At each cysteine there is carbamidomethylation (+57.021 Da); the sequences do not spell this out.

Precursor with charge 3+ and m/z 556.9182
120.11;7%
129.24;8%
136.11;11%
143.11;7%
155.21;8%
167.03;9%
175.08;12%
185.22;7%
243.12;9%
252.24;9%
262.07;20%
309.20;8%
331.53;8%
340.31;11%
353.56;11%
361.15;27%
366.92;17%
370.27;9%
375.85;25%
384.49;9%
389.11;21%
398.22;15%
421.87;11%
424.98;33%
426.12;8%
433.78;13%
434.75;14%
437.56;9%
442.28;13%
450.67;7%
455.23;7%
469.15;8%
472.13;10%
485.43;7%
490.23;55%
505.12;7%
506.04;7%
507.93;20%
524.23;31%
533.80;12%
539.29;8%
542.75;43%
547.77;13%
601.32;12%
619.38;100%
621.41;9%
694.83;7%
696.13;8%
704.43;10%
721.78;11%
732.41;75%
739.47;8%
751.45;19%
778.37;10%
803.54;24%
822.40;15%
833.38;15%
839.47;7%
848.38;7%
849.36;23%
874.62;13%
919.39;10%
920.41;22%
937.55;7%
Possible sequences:
1. QFS(+79.97)HTNAALEEVSR (probable, 90%)
2. QFSHT(+79.97)NAALEEVSR (unlikely, 10%)
The peaks do not settle the modification site.
Modified residues: phosphorylation on S3
Calculated monoisotopic mass: 1667.7305 Da
Error: +1.4 ppm
Explained intensity: 49%
Bonds covered: 8 of 13
Observed mass: 1667.733 Da
Order not shown by the fragments: Q1-N6
Peak identities (top candidate): 120.11 -> imm F | 175.08 -> y1 | 262.07 -> y2 | 361.15 -> y3 | 366.92 -> y6^2 | 398.22 -> b6^2 | 424.98 -> b7-H2O^2 or b3-H2O | 433.78 -> b7^2 | 469.15 -> b8^2 | 490.23 -> y4 | 524.23 -> precursor-H3PO4^3 | 601.32 -> y5-H2O | 619.38 -> y5 | 704.43 -> b12^2 | 732.41 -> y6 | 803.54 -> y7 | 839.47 -> b8-H3PO4 | 848.38 -> b7-H2O | 874.62 -> y8 | 937.55 -> b8

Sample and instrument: Source organism: Homo sapiens. The sample: material: fresh frozen brain tissue; clinical group: glioblastoma multiforme. The data come from Orbitrap Fusion Lumos. Fragment m/z values are accurate only to about 0.5.